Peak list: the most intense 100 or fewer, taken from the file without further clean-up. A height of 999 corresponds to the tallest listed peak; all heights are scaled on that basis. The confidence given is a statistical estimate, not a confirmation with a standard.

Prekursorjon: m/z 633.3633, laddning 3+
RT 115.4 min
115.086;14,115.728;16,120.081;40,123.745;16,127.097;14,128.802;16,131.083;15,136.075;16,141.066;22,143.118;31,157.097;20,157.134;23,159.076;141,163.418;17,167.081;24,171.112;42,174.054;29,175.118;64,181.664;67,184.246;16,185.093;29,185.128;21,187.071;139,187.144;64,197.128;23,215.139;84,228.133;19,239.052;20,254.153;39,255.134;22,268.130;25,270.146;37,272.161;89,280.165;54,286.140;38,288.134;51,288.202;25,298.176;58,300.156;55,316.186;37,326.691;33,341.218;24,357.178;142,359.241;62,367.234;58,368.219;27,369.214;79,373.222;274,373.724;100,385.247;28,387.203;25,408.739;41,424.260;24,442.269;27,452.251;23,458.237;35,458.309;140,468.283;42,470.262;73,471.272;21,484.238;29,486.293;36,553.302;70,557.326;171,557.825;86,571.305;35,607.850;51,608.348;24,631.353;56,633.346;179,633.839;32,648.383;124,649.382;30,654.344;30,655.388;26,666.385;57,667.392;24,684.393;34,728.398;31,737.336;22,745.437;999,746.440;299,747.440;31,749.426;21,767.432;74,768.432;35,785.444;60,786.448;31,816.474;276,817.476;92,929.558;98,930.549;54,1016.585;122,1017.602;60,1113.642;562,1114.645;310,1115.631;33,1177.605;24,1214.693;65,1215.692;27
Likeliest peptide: DALGLTLTPSLAPW[Trp->Kynurenin]VALR [90%]
PTMs: oxidation to kynurenine on W14; Calculated mass: 1897.0673 Da; Precursor mass error: +0.4 ppm; Order not shown by the fragments: D1-A2
Assigned peaks: internal-LG-CO (143.118); internal-PS-CO (157.097); internal-AL-CO (157.134); a2+ (159.076); internal-PS-H2O (167.081); internal-LG (171.112); y1+ (175.118); internal-PS (185.093); internal-AL (185.128); b2+ (187.071); internal-LT-CO (187.144); internal-LT-H2O (197.128); internal-LT (215.139); internal-TPS-H2O (268.130); a3+ (272.161); internal-PSL-H2O (280.165); internal-TPS (286.140); internal-PW[Trp->Kynurenin] (288.134); y2+ (288.202); internal-PSL (298.176); b3+ (300.156); internal-TLT (316.186); b4+ (357.178); y3+ (359.241); internal-PSLA (369.214); y6++ (373.222); y6++ isotope (373.724); internal-LGLT (385.247); internal-PW[Trp->Kynurenin]V (387.203); y7++ (408.739); a5+ (442.269); b5-H2O+ (452.251); internal-APW[Trp->Kynurenin]V (458.237); y4+ (458.309); b5+ (470.262); b6-H2O+ (553.302); y10++ (557.326); y10++ isotope (557.825); b6+ (571.305); y11++ (607.850); y11++ isotope (608.348); y5-NH3+ (631.353); y5+ (648.383); y5+ isotope (649.382); y12-H2O++ (655.388); b7-H2O+ (666.385); b7-H2O+ isotope (667.392); b7+ (684.393); y6+ (745.437); y6+ isotope (746.440); y6+ 2nd isotope (747.440); b8-H2O+ (767.432); b8-H2O+ isotope (768.432); b8+ (785.444); b8+ isotope (786.448); y7+ (816.474); y7+ isotope (817.476); y8+ (929.558); y9+ (1016.585); y10+ (1113.642); y10+ isotope (1114.645); y11+ (1214.693); y11+ isotope (1215.692)

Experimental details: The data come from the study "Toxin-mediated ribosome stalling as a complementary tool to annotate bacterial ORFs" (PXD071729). The sample originates from Mycobacterium tuberculosis H37Rv. Protease: trypsin. Measured on Orbitrap Eclipse.